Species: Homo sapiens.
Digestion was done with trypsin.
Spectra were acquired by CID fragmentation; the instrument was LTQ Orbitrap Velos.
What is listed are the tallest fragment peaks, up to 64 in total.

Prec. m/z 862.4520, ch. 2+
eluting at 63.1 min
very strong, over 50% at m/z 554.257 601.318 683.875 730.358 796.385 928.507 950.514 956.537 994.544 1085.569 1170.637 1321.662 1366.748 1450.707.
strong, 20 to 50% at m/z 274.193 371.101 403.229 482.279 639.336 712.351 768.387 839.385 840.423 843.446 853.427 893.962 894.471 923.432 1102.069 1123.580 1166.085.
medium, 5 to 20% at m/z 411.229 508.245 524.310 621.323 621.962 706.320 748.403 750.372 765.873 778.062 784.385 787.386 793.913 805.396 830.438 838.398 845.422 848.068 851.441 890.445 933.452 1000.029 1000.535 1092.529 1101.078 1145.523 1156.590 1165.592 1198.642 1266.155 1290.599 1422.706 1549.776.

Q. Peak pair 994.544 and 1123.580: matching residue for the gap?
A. The residue matching the gap of 129.036 is glutamate (E), residue mass 129.043.

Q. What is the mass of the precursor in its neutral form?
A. With 1.00728 as the proton mass, (m/z − 1.00728) × 2 = 1722.889 Da.

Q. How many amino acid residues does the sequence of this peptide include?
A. It contains 15 residues.

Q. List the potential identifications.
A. EVEPALELLEPIDQ(deam)K (0.95)

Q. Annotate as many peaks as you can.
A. {"601.318": "y5", "730.358": "y6", "683.875": "y12++", "1366.748": "y12", "994.544": "b9", "956.537": "y8", "1085.569": "y9", "843.446": "y7", "1123.580": "b10", "768.387": "b7", "639.336": "b6", "712.351": "y6-H2O", "750.372": "b7-H2O", "748.403": "y13++", "1198.642": "y10", "621.323": "b6-H2O", "508.245": "b5-H2O", "524.310": "int. PALEL"}

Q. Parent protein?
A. Rab GDP dissociation inhibitor alpha (GDI1, P31150), residues 365 to 379.

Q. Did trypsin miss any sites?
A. It has none.

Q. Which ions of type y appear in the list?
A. y5, y6, y7, y8, y9, y10, y12 and y13.